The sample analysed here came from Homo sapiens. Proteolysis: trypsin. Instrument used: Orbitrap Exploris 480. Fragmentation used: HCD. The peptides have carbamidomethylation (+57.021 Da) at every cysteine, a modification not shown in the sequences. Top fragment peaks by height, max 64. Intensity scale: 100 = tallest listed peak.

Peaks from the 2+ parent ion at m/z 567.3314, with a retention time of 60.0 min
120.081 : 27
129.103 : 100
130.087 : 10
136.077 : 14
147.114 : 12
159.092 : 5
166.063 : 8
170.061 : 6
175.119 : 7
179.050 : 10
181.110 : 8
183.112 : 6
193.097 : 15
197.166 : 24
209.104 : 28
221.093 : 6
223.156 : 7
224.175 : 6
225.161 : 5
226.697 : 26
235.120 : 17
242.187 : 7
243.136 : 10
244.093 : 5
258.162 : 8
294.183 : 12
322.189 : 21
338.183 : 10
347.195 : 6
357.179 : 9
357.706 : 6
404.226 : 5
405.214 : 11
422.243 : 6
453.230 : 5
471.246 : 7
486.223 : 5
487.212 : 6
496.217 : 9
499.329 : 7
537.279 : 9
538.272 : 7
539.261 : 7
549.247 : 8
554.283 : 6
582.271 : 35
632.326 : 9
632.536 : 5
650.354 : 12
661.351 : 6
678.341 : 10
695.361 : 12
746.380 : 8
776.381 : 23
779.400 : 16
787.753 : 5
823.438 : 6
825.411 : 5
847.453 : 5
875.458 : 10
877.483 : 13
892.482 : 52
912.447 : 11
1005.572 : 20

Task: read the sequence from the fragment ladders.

The precursor ion (m/z 567.3314, charge 2+) has a neutral mass of 1132.648 Da.

y series (read from the C-terminus; start 19.018, water plus a proton):
y1 147.114: +128.096 = K
y2 294.183: +147.069 = F
y ion 650.354: +356.171 = an open gap
y ion 779.400: +129.046 = E
y ion 892.482: +113.082 = L/I
y ion 1005.572: +113.090 = L/I
Step from the last y ion to MH+: 128.08 = K

Combined: KLLE[356.171 Da]FK. These steps give only the mass of each gap. L stands for leucine or isoleucine, which have the same mass.

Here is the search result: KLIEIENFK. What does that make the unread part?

356.171 Da is IEN, whose residues add up to 356.170.
Its calculated mass is 1132.649 Da, and the precursor gives 1132.648.

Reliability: 99%
Peak annotations:
y1	147.114
y2	294.183
y5	650.354
y6	779.400
y7	892.482
y8	1005.572
b2	242.187
y1-18	129.103
y1-17	130.087
y7-17	875.458
b2-18	224.175
b2-17	225.161
internal IEN	357.179
internal EIEN	486.223
imm(F)	120.081